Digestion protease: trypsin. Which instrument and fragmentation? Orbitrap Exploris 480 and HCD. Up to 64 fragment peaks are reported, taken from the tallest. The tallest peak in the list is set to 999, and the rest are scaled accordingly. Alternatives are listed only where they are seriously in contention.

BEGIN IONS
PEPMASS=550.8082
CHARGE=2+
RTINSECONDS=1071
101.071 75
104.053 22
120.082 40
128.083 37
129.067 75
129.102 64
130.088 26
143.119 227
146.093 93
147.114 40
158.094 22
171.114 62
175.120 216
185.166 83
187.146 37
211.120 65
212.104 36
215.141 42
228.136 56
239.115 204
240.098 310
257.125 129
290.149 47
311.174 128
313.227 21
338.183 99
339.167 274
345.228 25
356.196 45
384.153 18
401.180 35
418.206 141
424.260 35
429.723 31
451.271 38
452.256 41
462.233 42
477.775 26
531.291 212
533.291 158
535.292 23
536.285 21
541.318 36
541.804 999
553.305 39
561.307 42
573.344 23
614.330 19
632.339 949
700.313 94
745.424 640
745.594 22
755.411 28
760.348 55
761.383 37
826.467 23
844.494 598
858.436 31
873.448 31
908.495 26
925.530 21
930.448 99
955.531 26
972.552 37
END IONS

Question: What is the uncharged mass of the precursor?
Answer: It is 1099.602 Da, since (m/z − 1.00728) × 2 gives that value.

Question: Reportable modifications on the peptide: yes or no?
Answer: None to report.

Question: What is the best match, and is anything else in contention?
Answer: {"QQVITIQDR": 0.99}

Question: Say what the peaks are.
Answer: 101.071 a1, 158.094 y1-17, 175.120 y1, 187.146 internal IT-28, 215.141 internal IT, 228.136 internal QV, 239.115 b2-18, 240.098 b2-17, 257.125 b2, 290.149 y2, 338.183 b3-18, 339.167 b3-17, 356.196 b3, 401.180 y3-17, 418.206 y3, 451.271 b4-18, 452.256 b4-17, 477.775 y8-18^2+, 531.291 y4, 541.804 parent-18^2+, 553.305 b5-17, 614.330 y5-18, 632.339 y5, 745.424 y6, 844.494 y7, 908.495 b8-18, 955.531 y8-17, 972.552 y8